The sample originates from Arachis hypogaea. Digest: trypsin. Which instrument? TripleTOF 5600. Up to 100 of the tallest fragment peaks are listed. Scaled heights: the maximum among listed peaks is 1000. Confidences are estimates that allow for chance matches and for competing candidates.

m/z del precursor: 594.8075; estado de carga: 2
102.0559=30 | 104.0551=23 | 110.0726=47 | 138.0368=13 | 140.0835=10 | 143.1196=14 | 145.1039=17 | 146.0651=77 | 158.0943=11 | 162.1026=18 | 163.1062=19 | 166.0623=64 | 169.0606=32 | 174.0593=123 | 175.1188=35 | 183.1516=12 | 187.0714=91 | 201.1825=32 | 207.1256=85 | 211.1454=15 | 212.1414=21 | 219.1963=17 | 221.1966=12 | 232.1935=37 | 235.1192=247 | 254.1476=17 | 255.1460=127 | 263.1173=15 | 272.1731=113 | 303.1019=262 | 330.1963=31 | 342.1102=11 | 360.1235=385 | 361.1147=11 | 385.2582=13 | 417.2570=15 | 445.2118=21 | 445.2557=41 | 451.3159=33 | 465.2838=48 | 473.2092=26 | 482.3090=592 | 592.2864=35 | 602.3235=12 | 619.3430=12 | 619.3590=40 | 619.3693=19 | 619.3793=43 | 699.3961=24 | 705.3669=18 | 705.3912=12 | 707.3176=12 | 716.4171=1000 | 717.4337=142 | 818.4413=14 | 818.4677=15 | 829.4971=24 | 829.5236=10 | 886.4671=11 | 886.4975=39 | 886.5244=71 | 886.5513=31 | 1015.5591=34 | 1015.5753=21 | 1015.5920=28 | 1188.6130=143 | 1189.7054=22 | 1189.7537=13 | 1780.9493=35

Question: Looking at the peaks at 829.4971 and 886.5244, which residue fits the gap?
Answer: Delta = 57.0273; match: glycine (G) (residue mass 57.0215).

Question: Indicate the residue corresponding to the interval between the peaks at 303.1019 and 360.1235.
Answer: A difference of 57.0216 is observed; it matches glycine (G), residue mass 57.0215.

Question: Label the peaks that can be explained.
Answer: y6+ = 716.4171, y4+ = 482.3090, b3+ = 360.1235, b2+ = 303.1019, internal PH = 235.1192, y2-NH3+ = 255.1460, b1+ = 174.0593, y2+ = 272.1731, internal EG = 187.0714, internal PH-CO = 207.1256, a1+ = 146.0651, y8+ = 886.5244, y4-NH3+ = 465.2838, Imm-H = 110.0726, internal IPHP = 445.2557, y1+ = 175.1188, internal EG-H2O = 169.0606, Imm-E = 102.0559, b4+ = 473.2092, y6-NH3+ = 699.3961, y7+ = 829.4971, Imm-M = 104.0551, a4+ = 445.2118, y9+ = 1015.5753, y5+ = 619.3693, internal IP = 211.1454, y3+ = 385.2582, internal IP-CO = 183.1516, b6+ = 707.3176, b3-H2O+ = 342.1102, y1-NH3+ = 158.0943

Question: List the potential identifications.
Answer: (+42.01)-MEGIPHPLPR 99%

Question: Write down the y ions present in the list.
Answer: y1, y2, y3, y4, y5, y6, y7, y8 and y9.